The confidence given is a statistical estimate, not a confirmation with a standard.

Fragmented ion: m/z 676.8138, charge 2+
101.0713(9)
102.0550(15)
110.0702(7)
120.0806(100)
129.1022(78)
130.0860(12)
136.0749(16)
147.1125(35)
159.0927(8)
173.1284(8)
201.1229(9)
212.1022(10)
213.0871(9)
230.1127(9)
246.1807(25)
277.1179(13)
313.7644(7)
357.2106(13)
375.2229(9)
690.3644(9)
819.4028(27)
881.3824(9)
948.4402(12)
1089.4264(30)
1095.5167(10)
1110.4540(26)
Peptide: QEFEEDSLEVK
ID confidence: 0.99
Modifications: none
Molecular formula: C58H89N13O24
Calculated mass: 1351.6143 Da
Precursor error: -1.0 ppm
Explained intensity: 82%
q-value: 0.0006
From protein: Protein GCN20 (GCN20, P43535)
Protein's organism: Saccharomyces cerevisiae
Neutral mass: 1351.613 Da
Matched peaks: 101.07 [a1], 102.06 [imm E], 120.08 [imm F], 129.10 [y1-H2O], 130.09 [y1-NH3], 147.11 [y1], 173.13 [int(SL-CO)], 201.12 [int(SL)], 230.11 [a2], 246.18 [y2], 277.12 [int(EF)], 357.21 [y3-H2O], 375.22 [y3], 690.36 [y6], 819.40 [y7], 948.44 [y8], 1089.43 [b9-H2O], 1095.52 [y9]

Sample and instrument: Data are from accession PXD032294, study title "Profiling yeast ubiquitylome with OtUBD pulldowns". Organism(s): Saccharomyces cerevisiae. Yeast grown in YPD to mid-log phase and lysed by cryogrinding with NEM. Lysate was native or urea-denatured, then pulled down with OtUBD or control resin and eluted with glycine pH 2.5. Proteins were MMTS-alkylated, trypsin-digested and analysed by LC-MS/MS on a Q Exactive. Sample conditions: material: whole cell lysate, affinity pulldown eluate; medium: YPD; time: mid-exponential phase. The protein sample was treated with trypsin for digestion. The peptides were measured on Q Exactive.